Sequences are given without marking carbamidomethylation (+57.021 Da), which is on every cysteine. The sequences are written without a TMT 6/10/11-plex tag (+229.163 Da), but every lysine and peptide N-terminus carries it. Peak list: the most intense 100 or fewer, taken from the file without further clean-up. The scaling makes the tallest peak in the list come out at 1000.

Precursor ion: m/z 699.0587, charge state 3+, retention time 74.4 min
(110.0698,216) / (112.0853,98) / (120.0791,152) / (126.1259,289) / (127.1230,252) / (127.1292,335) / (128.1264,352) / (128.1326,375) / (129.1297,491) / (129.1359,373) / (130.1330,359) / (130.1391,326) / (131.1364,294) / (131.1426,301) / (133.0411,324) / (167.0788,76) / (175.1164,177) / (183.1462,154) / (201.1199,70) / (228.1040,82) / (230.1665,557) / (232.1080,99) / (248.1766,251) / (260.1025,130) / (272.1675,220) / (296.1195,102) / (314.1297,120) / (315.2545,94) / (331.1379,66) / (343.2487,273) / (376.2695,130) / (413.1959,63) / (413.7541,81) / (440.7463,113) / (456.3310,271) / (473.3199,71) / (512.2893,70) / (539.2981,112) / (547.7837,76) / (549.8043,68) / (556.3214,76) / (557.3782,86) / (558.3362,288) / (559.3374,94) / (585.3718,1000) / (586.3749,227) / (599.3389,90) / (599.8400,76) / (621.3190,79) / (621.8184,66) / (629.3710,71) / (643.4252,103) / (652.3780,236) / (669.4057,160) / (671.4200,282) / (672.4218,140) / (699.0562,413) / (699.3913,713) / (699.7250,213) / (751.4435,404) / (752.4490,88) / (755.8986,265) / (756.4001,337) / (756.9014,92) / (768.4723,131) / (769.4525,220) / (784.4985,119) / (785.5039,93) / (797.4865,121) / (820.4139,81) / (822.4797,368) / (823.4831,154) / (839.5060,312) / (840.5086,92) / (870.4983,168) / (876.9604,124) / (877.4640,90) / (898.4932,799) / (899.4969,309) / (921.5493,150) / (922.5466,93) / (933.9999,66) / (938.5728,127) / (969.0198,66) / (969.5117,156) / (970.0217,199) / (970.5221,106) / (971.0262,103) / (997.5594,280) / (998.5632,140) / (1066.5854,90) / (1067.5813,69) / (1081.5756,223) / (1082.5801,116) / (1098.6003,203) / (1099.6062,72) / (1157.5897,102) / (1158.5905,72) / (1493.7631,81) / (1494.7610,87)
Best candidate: LLEPSEVCVAVLQRPR [near certain, 99%]
Modifications: only the fixed ones
Elemental formula: C89[13C]4H160N25[15N]O26S
Precursor mass error: -13.3 ppm
Intensity explained: 80%
Bond coverage: 13 of 15
Taxon: Mus musculus
Measured neutral mass: 2094.154 Da
Stretches of unproven order: P4-S5, Q13-R14
Fragment assignments: 585.3718 -> b3; 898.4932 -> b6; 699.3913 -> prec 3+ isotope; 230.1665 -> whole tag; 129.1297 -> tag reporter; 699.0562 -> prec 3+; 751.4435 -> b5-H2O; 128.1326 -> tag reporter; 129.1359 -> tag reporter; 822.4797 -> y7-NH3; 130.1330 -> tag reporter; 128.1264 -> tag reporter; 756.4001 -> y13 2+ isotope; 127.1292 -> tag reporter; 130.1391 -> tag reporter; 133.0411 -> imm. C(cam); 839.5060 -> y7; 899.4969 -> b6 isotope; 131.1426 -> tag reporter; 131.1364 -> tag reporter; 126.1259 -> tag reporter; 997.5594 -> b7; 343.2487 -> b1; 456.3310 -> b2; 755.8986 -> y13 2+; 127.1230 -> tag reporter; 652.3780 -> y5-NH3; 586.3749 -> b3 isotope; 1081.5756 -> y9-NH3; 769.4525 -> b5; 272.1675 -> y2; 699.7250 -> prec 3+ 2nd isotope; 1098.6003 -> y9; 175.1164 -> y1; 870.4983 -> a6; 669.4057 -> y5; 823.4831 -> y7-NH3 isotope; 921.5493 -> y8-NH3; 998.5632 -> b7 isotope; 768.4723 -> y6; 260.1025 -> internal-VC; 938.5728 -> y8; 876.9604 -> y15 2+; 314.1297 -> internal-EPS; 1082.5801 -> y9-NH3 isotope; 539.2981 -> y4-NH3; 296.1195 -> internal-EPS-H2O; 1157.5897 -> b8; 232.1080 -> internal-VC-CO; 112.0853 -> imm. R-NH3; 315.2545 -> a1; 922.5466 -> y8-NH3 isotope; 840.5086 -> y7 isotope; 756.9014 -> y13 2+ 2nd isotope; 599.3389 -> y10 2+; 877.4640 -> y15 2+ isotope; 752.4490 -> b5-H2O isotope; 1494.7610 -> y13-NH3 isotope; 557.3782 -> a3; 820.4139 -> y14 2+; 1493.7631 -> y13-NH3; 556.3214 -> y4; 599.8400 -> y10 2+ isotope; 1099.6062 -> y9 isotope; 1158.5905 -> b8 isotope; 549.8043 -> y9 2+; 331.1379 -> internal-CVA; 413.1959 -> internal-PSEV

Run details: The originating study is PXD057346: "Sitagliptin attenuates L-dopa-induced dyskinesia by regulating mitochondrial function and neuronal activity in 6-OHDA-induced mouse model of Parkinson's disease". Sample species: Mus musculus. The peptides come from proteins digested with trypsin. Spectra were acquired by HCD fragmentation; the instrument was Orbitrap Exploris 240.